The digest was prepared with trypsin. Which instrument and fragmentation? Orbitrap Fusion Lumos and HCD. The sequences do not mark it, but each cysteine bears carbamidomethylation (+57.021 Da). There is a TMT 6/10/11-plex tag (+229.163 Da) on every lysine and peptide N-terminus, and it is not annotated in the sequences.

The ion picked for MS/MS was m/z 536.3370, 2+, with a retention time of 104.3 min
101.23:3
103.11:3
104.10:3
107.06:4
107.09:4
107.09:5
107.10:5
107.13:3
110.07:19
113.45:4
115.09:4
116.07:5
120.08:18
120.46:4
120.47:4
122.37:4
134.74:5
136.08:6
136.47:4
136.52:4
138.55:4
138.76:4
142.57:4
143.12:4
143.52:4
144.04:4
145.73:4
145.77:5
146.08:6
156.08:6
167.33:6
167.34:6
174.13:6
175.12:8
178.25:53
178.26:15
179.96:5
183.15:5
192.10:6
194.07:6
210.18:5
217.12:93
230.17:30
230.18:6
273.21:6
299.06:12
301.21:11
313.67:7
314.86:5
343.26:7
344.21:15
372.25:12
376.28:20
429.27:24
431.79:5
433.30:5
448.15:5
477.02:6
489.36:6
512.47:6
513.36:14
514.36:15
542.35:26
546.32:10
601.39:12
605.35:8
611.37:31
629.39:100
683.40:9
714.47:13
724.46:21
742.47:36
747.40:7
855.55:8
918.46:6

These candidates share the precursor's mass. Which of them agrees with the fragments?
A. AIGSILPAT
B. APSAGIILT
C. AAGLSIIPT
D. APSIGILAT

Answer: C, AAGLSIIPT. The b and y ion matches total 1 for A, 1 for B, 8 for C and 1 for D.

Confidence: secure
Peak assignments:
- 629.39: b5
- 217.12: y2
- 742.47: b6
- 611.37: b5-H2O
- 230.17: intact tag
- 542.35: b4
- 429.27: b3
- 724.46: b6-H2O
- 514.36: a4
- 714.47: a6
- 601.39: a5
- 372.25: b2
- 301.21: b1
- 855.55: b7
- 273.21: a1